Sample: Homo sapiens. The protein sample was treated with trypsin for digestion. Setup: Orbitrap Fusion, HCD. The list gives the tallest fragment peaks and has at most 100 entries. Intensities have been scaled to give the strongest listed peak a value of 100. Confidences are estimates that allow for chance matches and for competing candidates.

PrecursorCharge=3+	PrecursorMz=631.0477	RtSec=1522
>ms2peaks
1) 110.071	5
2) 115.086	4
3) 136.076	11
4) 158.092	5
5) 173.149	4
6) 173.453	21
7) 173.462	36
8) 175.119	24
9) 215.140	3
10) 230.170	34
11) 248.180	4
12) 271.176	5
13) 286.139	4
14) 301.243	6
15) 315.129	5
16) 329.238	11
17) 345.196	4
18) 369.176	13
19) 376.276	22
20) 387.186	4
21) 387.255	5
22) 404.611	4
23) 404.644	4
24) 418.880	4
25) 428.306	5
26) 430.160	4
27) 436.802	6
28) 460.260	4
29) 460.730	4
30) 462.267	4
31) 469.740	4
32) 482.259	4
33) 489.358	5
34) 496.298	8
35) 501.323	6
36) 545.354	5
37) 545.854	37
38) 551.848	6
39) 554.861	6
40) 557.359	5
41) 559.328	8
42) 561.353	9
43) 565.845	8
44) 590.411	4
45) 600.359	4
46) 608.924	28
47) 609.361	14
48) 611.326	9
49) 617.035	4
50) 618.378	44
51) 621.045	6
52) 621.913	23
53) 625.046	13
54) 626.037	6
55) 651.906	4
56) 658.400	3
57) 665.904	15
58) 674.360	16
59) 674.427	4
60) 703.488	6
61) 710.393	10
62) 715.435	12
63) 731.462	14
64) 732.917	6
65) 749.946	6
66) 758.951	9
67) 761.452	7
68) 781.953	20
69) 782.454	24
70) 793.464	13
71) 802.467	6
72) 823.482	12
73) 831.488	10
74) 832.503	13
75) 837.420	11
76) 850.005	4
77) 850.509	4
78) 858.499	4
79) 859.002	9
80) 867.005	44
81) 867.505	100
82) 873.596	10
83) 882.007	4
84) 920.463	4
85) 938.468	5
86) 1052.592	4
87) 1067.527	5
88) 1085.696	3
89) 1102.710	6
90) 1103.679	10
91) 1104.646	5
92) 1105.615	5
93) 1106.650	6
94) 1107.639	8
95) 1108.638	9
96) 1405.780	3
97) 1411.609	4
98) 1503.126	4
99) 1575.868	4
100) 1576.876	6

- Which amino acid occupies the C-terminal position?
  Arginine, i.e. R.

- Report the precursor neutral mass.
  Mass (neutral) 1890.121 Da, computed as (m/z − 1.00728) × 3.

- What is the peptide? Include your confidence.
  [TMT6plex]-VVSK[TMT6plex]EESIVSSLR
Confidence in the match: almost certain, 99%
Alternative assignments: none in contention

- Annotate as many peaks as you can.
  y1-NH3 = 158.092; y1 = 175.119; tag ion = 230.170; y2-NH3 = 271.176; a1 = 301.243; b1 = 329.238; b2 = 428.306; b4^2 = 436.802; y4 = 462.267; b5^2 = 501.323; b6^2 = 565.845; b7-H2O^2 = 600.359; b7^2 = 609.361; parent-H2O^3 = 625.046; b8^2 = 665.904; b9^2 = 715.435; b10-H2O^2 = 749.946; b10^2 = 758.951; y7 = 761.452; y12^2 = 781.953; y12^2 M+1 = 782.454; b11-H2O^2 = 793.464; b11^2 = 802.467; b12-H2O^2 = 850.005; b12-H2O^2 M+1 = 850.509

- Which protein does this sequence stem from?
  ADP-ribosylation factor GTPase-activating protein 3 (ARFGAP3, Q9NP61), residues 264 to 276.

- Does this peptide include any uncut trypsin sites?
  1 skipped, after K4.